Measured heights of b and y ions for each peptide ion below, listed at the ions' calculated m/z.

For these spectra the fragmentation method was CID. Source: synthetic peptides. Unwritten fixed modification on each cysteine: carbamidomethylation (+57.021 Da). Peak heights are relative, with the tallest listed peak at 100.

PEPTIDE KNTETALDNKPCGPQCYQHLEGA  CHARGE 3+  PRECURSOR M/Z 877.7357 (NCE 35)
323.164(5) = b6++
344.193(3) = b3+
389.203(3) = y4+
437.219(2) = b8++
473.235(5) = b4+
526.262(13) = y5+
558.288(5) = b10++
574.283(5) = b5+
601.767(3) = y10++
606.815(3) = b11++
630.277(5) = y11++
645.320(12) = b6+
654.321(7) = y6+
686.830(7) = b12++
710.293(13) = y12++
715.341(8) = b13++
758.404(53) = b7+
763.867(5) = b14++
817.384(20) = y7+
822.867(65) = y14++
827.896(12) = b15++
907.912(5) = b16++
937.401(18) = y16++
977.415(10) = y8+
987.474(13) = b9+
989.443(10) = b17++
993.943(20) = y17++
1029.462(25) = y18++
1053.473(53) = b18++
1079.986(33) = y19++
1105.473(5) = y9+
1115.569(30) = b10+
1122.002(48) = b19++
1144.507(13) = y20++
1178.544(30) = b20++
1195.031(37) = y21++
1202.526(8) = y10+
1243.065(33) = b21++
1252.052(100) = y22++
1259.547(12) = y11+
1419.578(3) = y12+
1516.631(25) = y13+
1758.769(2) = y15+

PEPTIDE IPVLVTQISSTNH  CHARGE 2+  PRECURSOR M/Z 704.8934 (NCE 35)
211.144(3) = b2+
270.120(3) = y2+
310.213(29) = b3+
371.167(4) = y3+
423.297(14) = b4+
458.199(29) = y4+
493.749(2) = y9++
522.365(26) = b5+
545.231(41) = y5+
599.825(2) = y11++
623.413(8) = b6+
648.351(59) = y12++
658.315(33) = y6+
751.471(22) = b7+
786.374(15) = y7+
864.555(21) = b8+
887.422(100) = y8+
951.587(10) = b9+
986.490(53) = y9+
1038.619(2) = b10+
1099.574(39) = y10+
1198.643(17) = y11+
1253.710(5) = b12+
1295.695(3) = y12+

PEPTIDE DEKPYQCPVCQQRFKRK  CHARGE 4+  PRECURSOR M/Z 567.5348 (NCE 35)
245.077(4) = b2+
367.743(1) = y5++
373.172(2) = b3+
381.177(11) = b6++
449.587(19) = y10+++
461.192(11) = b7++
495.801(2) = y7++
502.931(9) = y11+++
509.719(5) = b8++
545.617(5) = y12+++
559.253(4) = b9++
575.817(7) = y8++
625.351(5) = y9++
632.322(17) = y14+++
633.288(9) = b5+
673.877(100) = y10++
675.021(49) = y15+++
718.035(1) = y16+++
753.893(25) = y11++
761.346(9) = b6+
921.377(3) = b7+

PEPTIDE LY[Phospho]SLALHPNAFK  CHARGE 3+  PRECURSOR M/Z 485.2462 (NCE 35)
147.113(10) = y1+
183.113(7) = y3++
240.134(3) = y4++
288.661(10) = y5++
294.181(4) = y2+
357.121(78) = b2+
365.218(10) = y3+
413.732(37) = y7++
439.712(58) = b7++
444.153(8) = b3+
449.251(41) = y8++
479.261(15) = y4+
505.793(5) = y9++
545.260(6) = b9++
549.309(55) = y10++
557.237(9) = b4+
576.314(100) = y5+
580.779(41) = b10++
628.274(20) = b5+
654.313(18) = b11++
670.824(54) = y11++
713.373(16) = y6+
741.358(24) = b6+
826.457(3) = y7+
878.417(3) = b7+
897.494(2) = y8+
1160.550(2) = b10+

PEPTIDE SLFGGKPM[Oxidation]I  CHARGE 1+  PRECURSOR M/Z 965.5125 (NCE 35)
348.192(9) = b3+
376.190(19) = y3+
405.213(14) = b4+
462.235(38) = b5+
504.285(8) = y4+
561.307(5) = y5+
590.330(100) = b6+
618.328(13) = y6+
687.382(14) = b7+
765.396(33) = y7+
834.418(53) = b8+
878.480(5) = y8+

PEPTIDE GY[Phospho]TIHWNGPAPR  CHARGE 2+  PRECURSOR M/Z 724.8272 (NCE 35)
402.106(1) = b3+
440.262(1) = y4+
467.736(1) = y8++
497.283(3) = y5+
524.278(2) = y9++
574.802(1) = y10++
611.326(4) = y6+
652.249(5) = b5+
696.316(100) = y11++
797.405(6) = y7+
838.328(1) = b6+
934.464(4) = y8+
952.371(1) = b7+
1106.446(2) = b9+
1177.483(1) = b10+

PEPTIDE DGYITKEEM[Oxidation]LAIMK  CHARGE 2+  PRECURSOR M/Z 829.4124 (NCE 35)
278.153(12) = y2+
336.119(24) = b3+
391.237(16) = y3+
404.198(4) = b7++
426.222(4) = y7++
449.203(14) = b4+
462.274(18) = y4+
468.719(4) = b8++
490.743(4) = y8++
542.237(6) = b9++
550.251(22) = b5+
554.791(12) = y9++
575.359(8) = y5+
598.779(8) = b10++
605.315(20) = y10++
634.297(18) = b11++
661.857(35) = y11++
678.346(16) = b6+
690.839(6) = b12++
722.394(20) = y6+
743.388(20) = y12++
756.360(43) = b13++
771.899(90) = y13++
807.388(100) = b7+
851.437(33) = y7+
936.431(12) = b8+
980.479(53) = y8+
1083.466(12) = b9+
1108.574(39) = y9+
1196.550(10) = b10+
1209.622(51) = y10+
1267.588(20) = b11+
1322.706(6) = y11+
1380.672(27) = b12+
1511.712(14) = b13+

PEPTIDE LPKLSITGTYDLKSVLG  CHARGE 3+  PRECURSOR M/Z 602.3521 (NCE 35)
189.123(4) = y2+
447.750(6) = y8++
456.282(4) = b9++
498.274(2) = y9++
503.319(6) = y5+
526.785(4) = y10++
537.813(6) = b10++
577.309(47) = y11++
595.327(4) = b11++
616.403(5) = y6+
652.439(6) = b6+
715.916(4) = b13++
731.430(15) = y7+
753.487(3) = b7+
759.432(8) = b14++
797.956(2) = y15++
808.967(100) = b15++
810.508(14) = b8+
846.483(3) = y16++
865.509(12) = b16++
894.493(6) = y8+
911.556(3) = b9+

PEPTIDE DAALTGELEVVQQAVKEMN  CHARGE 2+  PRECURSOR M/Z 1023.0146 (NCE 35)
521.239(15) = y4+
620.307(5) = y5+
658.304(2) = b7+
691.344(5) = y6+
771.388(5) = b8+
819.403(2) = y7+
826.946(22) = b16++
891.468(100) = b17++
900.431(12) = b9+
929.983(5) = y17++
947.461(7) = y8+
956.988(44) = b18++
999.499(12) = b10+
1046.530(5) = y9+
1098.568(20) = b11+
1145.598(2) = y10+
1226.626(7) = b12+
1354.685(7) = b13+
1425.722(15) = b14+
1524.790(59) = b15+
1652.885(5) = b16+
1781.928(5) = b17+

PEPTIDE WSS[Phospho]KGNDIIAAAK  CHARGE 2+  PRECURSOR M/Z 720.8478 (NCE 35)
218.150(6) = y2+
274.119(8) = b2+
289.187(11) = y3+
293.700(2) = y6++
360.224(30) = y4+
370.642(1) = b6++
408.235(1) = y8++
436.745(2) = y9++
441.117(7) = b3+
473.308(28) = y5+
484.697(5) = b8++
500.793(54) = y10++
541.239(7) = b9++
569.212(21) = b4+
576.758(2) = b10++
584.292(33) = y11++
586.392(57) = y6+
612.276(4) = b11++
626.233(8) = b5+
627.808(8) = y12++
647.795(14) = b12++
701.419(15) = y7+
740.276(7) = b6+
815.462(28) = y8+
855.303(14) = b7+
872.484(100) = y9+
968.387(8) = b8+
1000.579(38) = y10+
1081.471(10) = b9+
1152.509(7) = b10+
1167.577(4) = y11+
1223.546(16) = b11+
1254.609(2) = y12+
1294.583(17) = b12+

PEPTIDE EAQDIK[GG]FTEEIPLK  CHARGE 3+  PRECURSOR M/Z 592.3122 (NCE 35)
201.087(3) = b2+
260.197(2) = y2+
300.192(2) = y5++
329.146(2) = b3+
357.250(67) = y3+
364.713(8) = y6++
400.201(2) = b6++
415.237(56) = y7++
444.173(7) = b4+
470.334(32) = y4+
473.735(4) = b7++
488.771(100) = y8++
524.259(8) = b8++
557.257(13) = b5+
599.376(30) = y5+
609.840(91) = y9++
653.302(4) = b10++
666.382(23) = y10++
709.844(27) = b11++
723.896(27) = y11++
728.419(80) = y6+
758.370(2) = b12++
787.925(27) = y12++
799.394(5) = b6+
814.912(1) = b13++
823.443(2) = y13++
829.467(51) = y7+
946.463(2) = b7+
976.535(22) = y8+

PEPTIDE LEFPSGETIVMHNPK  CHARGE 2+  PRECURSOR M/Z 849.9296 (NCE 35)
243.134(1) = b2+
358.208(6) = y3+
390.202(2) = b3+
419.734(1) = y7++
495.267(5) = y4+
563.290(4) = y10++
606.806(5) = y11++
626.308(14) = y5+
631.309(2) = b6+
655.332(91) = y12++
725.376(17) = y6+
728.866(100) = y13++
760.351(4) = b7+
776.877(2) = b14++
793.388(4) = y14++
838.460(5) = y7+
861.399(1) = b8+
939.508(15) = y8+
974.483(6) = b9+
1068.551(4) = y9+
1073.551(3) = b10+
1125.572(9) = y10+
1204.592(3) = b11+
1212.604(8) = y11+
1309.657(30) = y12+
1341.651(8) = b12+
1455.694(8) = b13+
1456.725(4) = y13+

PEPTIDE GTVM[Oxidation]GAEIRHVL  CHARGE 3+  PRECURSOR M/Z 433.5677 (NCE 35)
132.102(2) = y1+
159.076(8) = b2+
231.170(8) = y2+
258.145(2) = b3+
319.211(54) = y5++
368.229(5) = y3+
383.732(31) = y6++
405.180(15) = b4+
419.251(8) = y7++
447.761(32) = y8++
521.279(78) = y9++
524.330(4) = y4+
533.239(1) = b6+
534.766(6) = b10++
570.813(100) = y10++
584.301(44) = b11++
621.337(1) = y11++
637.414(2) = y5+
662.281(2) = b7+
766.457(2) = y6+